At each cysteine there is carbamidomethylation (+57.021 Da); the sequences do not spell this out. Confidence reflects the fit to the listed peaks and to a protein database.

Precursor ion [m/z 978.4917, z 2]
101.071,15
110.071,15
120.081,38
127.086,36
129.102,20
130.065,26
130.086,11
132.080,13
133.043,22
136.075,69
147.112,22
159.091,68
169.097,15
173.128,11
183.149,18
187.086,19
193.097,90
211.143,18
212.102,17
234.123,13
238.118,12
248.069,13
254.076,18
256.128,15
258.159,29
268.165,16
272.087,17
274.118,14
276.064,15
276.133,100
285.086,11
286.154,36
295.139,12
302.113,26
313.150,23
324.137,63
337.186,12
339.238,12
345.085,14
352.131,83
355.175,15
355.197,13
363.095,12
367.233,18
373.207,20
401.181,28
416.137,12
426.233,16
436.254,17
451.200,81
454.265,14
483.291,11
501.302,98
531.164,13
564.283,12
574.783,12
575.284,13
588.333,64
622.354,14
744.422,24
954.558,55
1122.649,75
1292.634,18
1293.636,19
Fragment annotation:
y1 +K: 147.112
y5: 501.302
y6 +S: 588.333
y8 +GV: 744.422
y10 +PL: 954.558
y12 +PA: 1122.649
b2 +VW: 286.154
b3 +D: 401.181
y1-18: 129.102
y1-17: 130.086
y5-18: 483.291
a2: 258.159
int(PGT-18): 238.118
int(PGT): 256.128
int(PLG): 268.165
int(DCS-18): 345.085
int(WPA): 355.175
int(PGTV): 355.197
int(DCS): 363.095
int(PLGV): 367.233
int(PAPLG): 436.254
int(PLGVS): 454.265
Imm-C(cam): 133.043
Imm-W: 159.091
First choice: VWDCSWPAPLGVSPGTVK 90%
Mods: only the fixed ones
Species: Rattus norvegicus
Neutral mass: 1954.969 Da
Order not fixed by the main ion series: V1-W2, C4-W6, P7-A8, P9-L10, G11-V12, P14-V17

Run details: The sample is from Rattus norvegicus. The protein sample was treated with trypsin for digestion.